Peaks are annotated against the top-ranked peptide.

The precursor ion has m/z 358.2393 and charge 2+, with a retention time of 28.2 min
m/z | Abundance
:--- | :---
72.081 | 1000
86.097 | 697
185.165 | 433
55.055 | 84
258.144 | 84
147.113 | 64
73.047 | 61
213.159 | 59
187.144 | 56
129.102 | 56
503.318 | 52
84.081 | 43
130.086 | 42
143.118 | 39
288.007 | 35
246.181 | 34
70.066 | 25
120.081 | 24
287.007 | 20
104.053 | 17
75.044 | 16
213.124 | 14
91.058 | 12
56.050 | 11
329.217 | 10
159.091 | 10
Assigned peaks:
y1 +K	147.113
y2 +V	246.181
y5 +SGL	503.318
b2 +VL	213.159
y1-H2O	129.102
y1-NH3	130.086
a2	185.165
internal LSG	258.144
immonium V	72.081
immonium K-NH3	84.081
immonium L/I	86.097
Likeliest peptide: VLSGLVK (moderate)
Neutral mass: 714.464 Da

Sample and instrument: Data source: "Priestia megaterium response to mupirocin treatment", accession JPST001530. This one is from Priestia megaterium NBRC 15308 = ATCC 14581. Sample details: strain: NBRC 15308 (ATCC 14581). Digest: trypsin. Instrument of acquisition: Q Exactive.